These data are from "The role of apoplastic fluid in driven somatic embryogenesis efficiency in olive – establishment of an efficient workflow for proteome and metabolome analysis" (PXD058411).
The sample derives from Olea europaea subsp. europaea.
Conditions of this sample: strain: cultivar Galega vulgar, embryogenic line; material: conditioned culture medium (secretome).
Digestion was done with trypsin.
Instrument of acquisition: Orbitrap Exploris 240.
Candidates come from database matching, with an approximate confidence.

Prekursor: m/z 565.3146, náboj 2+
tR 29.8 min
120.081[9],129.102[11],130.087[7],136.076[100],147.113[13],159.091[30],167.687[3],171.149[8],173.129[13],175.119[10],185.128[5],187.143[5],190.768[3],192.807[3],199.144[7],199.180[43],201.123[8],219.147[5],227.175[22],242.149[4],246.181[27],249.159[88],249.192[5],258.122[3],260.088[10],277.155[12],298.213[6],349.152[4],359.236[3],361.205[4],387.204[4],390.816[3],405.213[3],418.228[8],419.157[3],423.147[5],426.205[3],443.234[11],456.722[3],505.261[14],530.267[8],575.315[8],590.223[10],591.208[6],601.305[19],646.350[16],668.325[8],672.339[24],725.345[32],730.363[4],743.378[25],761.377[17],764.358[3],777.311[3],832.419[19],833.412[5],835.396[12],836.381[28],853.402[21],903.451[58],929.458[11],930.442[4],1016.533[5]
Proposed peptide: LLAADASEIAR
Reliability: 0.99
Modified residues: none
Formula: C48H84N14O17
Explained intensity: 24%
Backbone bonds with an ion: 8 of 10
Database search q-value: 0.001
From protein: LYK5 (OLEA9_A084278, A0A8S0Q9A2)
Residues: 76-86
Cleavage: one end was not made by the enzyme
What each peak is: 175.119 (y1) | 199.180 (a2) | 227.175 (b2) | 298.213 (b3) | 359.236 (y3) | 575.315 (y5) | 646.350 (y6) | 761.377 (y7) | 832.419 (y8) | 903.451 (y9) | 1016.533 (y10)